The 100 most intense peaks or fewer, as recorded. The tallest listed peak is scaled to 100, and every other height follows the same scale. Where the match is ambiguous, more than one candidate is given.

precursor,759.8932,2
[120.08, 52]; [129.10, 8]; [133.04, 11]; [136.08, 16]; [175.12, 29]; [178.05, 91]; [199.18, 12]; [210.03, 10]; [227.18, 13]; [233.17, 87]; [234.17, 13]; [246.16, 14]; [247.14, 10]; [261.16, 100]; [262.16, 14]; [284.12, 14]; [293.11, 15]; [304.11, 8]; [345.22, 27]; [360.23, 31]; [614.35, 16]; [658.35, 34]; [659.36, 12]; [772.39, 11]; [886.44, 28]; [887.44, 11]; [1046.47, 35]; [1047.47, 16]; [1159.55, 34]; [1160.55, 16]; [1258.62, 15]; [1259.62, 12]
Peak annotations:
175.12,y1
246.16,y2
345.22,y3
658.35,y6
772.39,y7
886.44,y8
1046.47,y9
1159.55,y10
1258.62,y11
261.16,b2
360.23,b3
233.17,a2
247.14,FV internal
120.08,imm(F)
133.04,imm(C(cam))
234.17,a2+i
262.16,b2+i
659.36,y6+i
887.44,y8+i
1047.47,y9+i
1160.55,y10+i
1259.62,y11+i
Sequences that fit:
1. IFVLC[+57.0215]NNPTDVAR, probability 99%
Modified residues: carbamidomethylation on C5 | Molecular formula: C66H107N19O20S | Theoretical neutral mass: 1517.7660 Da | Mass error: +3.8 ppm | Matched intensity: 75% | Bonds covered: 9 of 12 | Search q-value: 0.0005

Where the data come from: Digestion of the proteins employed trypsin. The mass spectrometer was Q Exactive.